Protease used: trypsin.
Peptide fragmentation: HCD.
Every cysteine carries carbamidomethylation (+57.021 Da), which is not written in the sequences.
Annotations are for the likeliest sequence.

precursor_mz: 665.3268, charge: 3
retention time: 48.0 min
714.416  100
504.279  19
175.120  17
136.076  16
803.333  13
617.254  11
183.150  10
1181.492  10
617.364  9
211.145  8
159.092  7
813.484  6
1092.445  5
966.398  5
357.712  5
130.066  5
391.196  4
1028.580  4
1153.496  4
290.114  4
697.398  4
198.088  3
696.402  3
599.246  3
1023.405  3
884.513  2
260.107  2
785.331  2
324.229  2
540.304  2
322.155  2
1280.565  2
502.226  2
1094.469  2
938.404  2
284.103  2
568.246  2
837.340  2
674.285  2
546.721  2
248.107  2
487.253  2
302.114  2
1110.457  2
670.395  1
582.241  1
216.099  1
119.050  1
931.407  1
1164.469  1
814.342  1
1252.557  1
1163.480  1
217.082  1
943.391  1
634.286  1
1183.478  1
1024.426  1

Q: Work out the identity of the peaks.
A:
- 175.120: y1
- 391.196: y3
- 504.279: y4
- 617.364: y5
- 714.416: y6
- 357.712: y6++
- 813.484: y7
- 1028.580: y10
- 502.226: b4
- 617.254: b5
- 803.333: b6
- 966.398: b7
- 1110.457: b9
- 1181.492: b10
- 1280.565: b11
- 487.253: y4-NH3
- 696.402: y6-H2O
- 599.246: b5-H2O
- 785.331: b6-H2O
- 1092.445: b9-H2O
- 546.721: b9-H2O++
- 1163.480: b10-H2O
- 1164.469: b10-NH3
- 582.241: b10-H2O++
- 938.404: a7
- 1153.496: a10
- 1252.557: a11
- 183.150: internal-PL-CO
- 198.088: internal-GSA-H2O
- 211.145: internal-PL
- 216.099: internal-GSA
- 217.082: internal-SE
- 302.114: internal-DW
- 324.229: internal-PLL
- 540.304: internal-PLLTD
- 136.076: imm. Y
- 159.092: imm. W

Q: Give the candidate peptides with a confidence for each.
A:
* ERSEDWYGSAVPLLTDR (almost certain, 99%)

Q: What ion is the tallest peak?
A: The peak at m/z 714.416 is assigned to y6, which represents the last 6 residues (PLLTDR), charge 1+.

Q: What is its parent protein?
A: Transmembrane protein C16orf54 (C16orf54, Q6UWD8), residues 90 to 106.

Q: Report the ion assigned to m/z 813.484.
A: For m/z 813.484, the assignment is y7: the last 7 residues (VPLLTDR), charge 1+.

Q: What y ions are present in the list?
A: y1, y3, y4, y5, y6, y7 and y10.